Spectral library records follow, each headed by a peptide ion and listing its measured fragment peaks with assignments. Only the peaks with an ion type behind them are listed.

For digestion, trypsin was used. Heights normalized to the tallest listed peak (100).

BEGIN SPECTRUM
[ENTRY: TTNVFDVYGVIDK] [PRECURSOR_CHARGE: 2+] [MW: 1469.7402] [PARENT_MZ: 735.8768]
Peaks
120.081 ... 27 <Imm-F>
130.086 ... 79 <y1-NH3>
136.075 ... 14 <Imm-Y>
147.113 ... 47 <y1>
175.106 ... 53 <a2>
203.101 ... 59 <b2>
262.139 ... 45 <y2>
289.148 ... 10 <a3>
299.139 ... 78 <b3-H2O>
317.144 ... 84 <b3>
320.162 ... 19 <internal VYG>
362.172 ... 20 <internal VFD>
375.221 ... 68 <y3>
388.221 ... 37 <y7-H2O++>
416.213 ... 42 <b4>
474.293 ... 15 <y4>
531.316 ... 67 <y5>
676.364 ... 15 <y6-H2O>
694.377 ... 87 <y6>
793.446 ... 60 <y7>
908.472 ... 100 <y8>
END SPECTRUM
Certainty: confident, 99%

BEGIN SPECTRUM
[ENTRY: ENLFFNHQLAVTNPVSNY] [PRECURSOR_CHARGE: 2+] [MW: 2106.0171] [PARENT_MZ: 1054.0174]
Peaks
120.081 ... 30 <Imm-F>
136.076 ... 35 <Imm-Y>
169.132 ... 52 <internal PV-CO>
197.129 ... 35 <internal PV>
202.082 ... 36 <internal SN>
216.098 ... 14 <a2>
279.097 ... 10 <y2-NH3>
296.121 ... 16 <y2>
383.161 ... 22 <y3>
412.221 ... 10 <internal VTNP>
562.255 ... 20 <y5-NH3>
572.284 ... 7 <b9++>
579.277 ... 96 <y5>
599.290 ... 11 <b10-NH3++>
607.803 ... 20 <b10++>
657.331 ... 14 <b11++>
698.854 ... 19 <b12-H2O++>
707.856 ... 9 <b12++>
813.408 ... 11 <b14++>
874.426 ... 15 <a7>
884.410 ... 11 <b7-H2O>
902.418 ... 29 <b7>
1002.484 ... 7 <a8>
1030.474 ... 60 <b8>
1125.545 ... 30 <b9-H2O>
1143.560 ... 69 <b9>
1196.581 ... 36 <b10-H2O>
1214.597 ... 100 <b10>
1295.655 ... 23 <b11-H2O>
1313.664 ... 76 <b11>
1396.699 ... 33 <b12-H2O>
1510.740 ... 36 <b13-H2O>
1528.759 ... 62 <b13>
1608.778 ... 22 <b14-NH3>
1794.865 ... 9 <b16-NH3>
END SPECTRUM
Certainty: confident, 99%